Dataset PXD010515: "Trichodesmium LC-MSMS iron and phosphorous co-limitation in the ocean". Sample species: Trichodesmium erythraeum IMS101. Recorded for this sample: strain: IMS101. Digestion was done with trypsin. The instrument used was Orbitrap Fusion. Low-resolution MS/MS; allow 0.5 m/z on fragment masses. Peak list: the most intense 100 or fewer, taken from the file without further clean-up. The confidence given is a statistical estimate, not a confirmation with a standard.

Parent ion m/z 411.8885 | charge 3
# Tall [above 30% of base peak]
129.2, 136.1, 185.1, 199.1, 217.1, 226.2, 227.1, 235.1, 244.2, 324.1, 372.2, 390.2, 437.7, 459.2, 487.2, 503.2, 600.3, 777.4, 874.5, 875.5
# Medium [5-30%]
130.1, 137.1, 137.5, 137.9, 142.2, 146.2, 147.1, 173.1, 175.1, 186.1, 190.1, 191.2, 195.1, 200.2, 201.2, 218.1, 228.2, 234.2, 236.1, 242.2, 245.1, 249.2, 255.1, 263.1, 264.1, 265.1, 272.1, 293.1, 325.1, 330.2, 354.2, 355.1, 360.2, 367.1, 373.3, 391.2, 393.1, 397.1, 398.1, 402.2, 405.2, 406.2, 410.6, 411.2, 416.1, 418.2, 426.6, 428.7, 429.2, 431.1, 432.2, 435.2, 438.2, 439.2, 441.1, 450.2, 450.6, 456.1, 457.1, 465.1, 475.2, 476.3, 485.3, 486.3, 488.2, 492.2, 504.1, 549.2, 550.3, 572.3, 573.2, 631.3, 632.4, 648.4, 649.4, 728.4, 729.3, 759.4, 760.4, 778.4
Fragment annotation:
* 147.1 = y1 +K
* 244.2 = y2 +P
* 372.2 = y3 +K
* 485.3 = y4 +I
* 648.4 = y5 +Y
* 217.1 = y5+++
* 777.4 = y6 +E
* 874.5 = y7 +P
* 437.7 = y7++
* 263.1 = b2 +FD
* 360.2 = b3 +P
* 457.1 = b4 +P
* 226.2 = y2-H2O
* 354.2 = y3-H2O
* 234.2 = y4-H2O++
* 235.1 = a2
* 136.1 = Imm-Y
* 373.3 = y3 13C
* 778.4 = y6 13C
Proposed sequence: FDPPEYIKPK 99%
PTMs: none; Chemical formula: C60H88N12O16; Theoretical neutral mass: 1232.6441 Da; From protein: Phosphoribulokinase/uridine kinase (Tery_1845, Q114H3); Measured neutral mass: 1232.644 Da; Stretches of unproven order: F1-D2